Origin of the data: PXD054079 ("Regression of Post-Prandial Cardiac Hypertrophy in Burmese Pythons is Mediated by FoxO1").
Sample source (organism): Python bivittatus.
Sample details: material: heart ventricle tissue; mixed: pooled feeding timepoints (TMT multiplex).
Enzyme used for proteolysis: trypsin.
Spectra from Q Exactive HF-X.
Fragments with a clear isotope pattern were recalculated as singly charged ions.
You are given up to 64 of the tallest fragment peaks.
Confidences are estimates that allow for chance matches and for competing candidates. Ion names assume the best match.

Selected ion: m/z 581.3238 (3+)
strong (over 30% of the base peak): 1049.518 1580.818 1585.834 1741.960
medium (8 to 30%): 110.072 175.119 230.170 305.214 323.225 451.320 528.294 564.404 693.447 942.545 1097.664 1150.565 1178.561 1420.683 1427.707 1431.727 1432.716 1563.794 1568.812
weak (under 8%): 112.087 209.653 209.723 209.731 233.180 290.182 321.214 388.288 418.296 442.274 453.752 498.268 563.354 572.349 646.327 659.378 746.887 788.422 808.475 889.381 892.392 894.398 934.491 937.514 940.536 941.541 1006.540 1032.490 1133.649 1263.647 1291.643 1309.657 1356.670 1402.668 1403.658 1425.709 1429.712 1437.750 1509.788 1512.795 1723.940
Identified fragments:
451.320: y(1) +K[+304.2071]
564.404: y(2) +L
693.447: y(3) +E
808.475: y(4) +D
937.514: y(5) +E
934.491: b(5)
1049.518: b(6) +D
1178.561: b(7) +E
1291.643: b(8) +L
646.327: b(8)^2
1263.647: y(8)-H2O
572.349: b(2)-NH3
659.378: b(3)-NH3
788.422: b(4)-NH3
1032.490: b(6)-NH3
1150.565: a(7)
1741.960: precursor
112.087: Imm-R-NH3
305.214: whole tag
Top hit: [+304.2071]-RQSEEDELK[+304.2071]
Confidence in the match: high, 99%
Chemical formula: C61[13C]14H126N16[15N]4O26
Precursor mass error: -0.4 ppm
Bonds covered: 5 of 8
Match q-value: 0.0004
Protein match: A-kinase anchor protein 2 isoform X4 (LOC103057419, A0A9F2PND9)
Location: 68-76
Residues whose order the peaks leave open: R1-E4